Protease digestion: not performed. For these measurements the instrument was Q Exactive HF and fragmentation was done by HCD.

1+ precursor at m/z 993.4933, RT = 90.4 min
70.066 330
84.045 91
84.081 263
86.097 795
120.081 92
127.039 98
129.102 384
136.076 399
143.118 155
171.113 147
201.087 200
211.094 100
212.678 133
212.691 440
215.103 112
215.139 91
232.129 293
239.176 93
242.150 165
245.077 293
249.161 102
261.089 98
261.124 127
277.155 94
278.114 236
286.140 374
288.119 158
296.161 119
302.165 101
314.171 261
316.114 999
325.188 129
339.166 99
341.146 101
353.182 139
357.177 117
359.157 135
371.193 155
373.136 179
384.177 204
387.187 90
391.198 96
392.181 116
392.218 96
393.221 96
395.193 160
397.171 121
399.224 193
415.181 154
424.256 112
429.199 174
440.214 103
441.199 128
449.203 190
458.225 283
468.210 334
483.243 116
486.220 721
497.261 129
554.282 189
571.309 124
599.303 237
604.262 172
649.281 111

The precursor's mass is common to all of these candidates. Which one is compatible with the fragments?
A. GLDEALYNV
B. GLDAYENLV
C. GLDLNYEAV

Which one? A, GLDEALYNV.

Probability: 85%
Also possible: VGEEALYVN (prob. 10%)
Ion assignments (top candidate):
mz,ion
84.045,imm E-H2O
86.097,imm L/I
136.076,imm Y
143.118,a2
171.113,b2
232.129,y2
286.140,b3
296.161,int EAL-H2O
314.171,int EAL
316.114,int DEA
387.187,a4
391.198,int LYN
395.193,y3
397.171,b4-H2O
415.181,b4
429.199,int LDEA
458.225,a5
468.210,b5-H2O
486.220,b5
571.309,a6
599.303,b6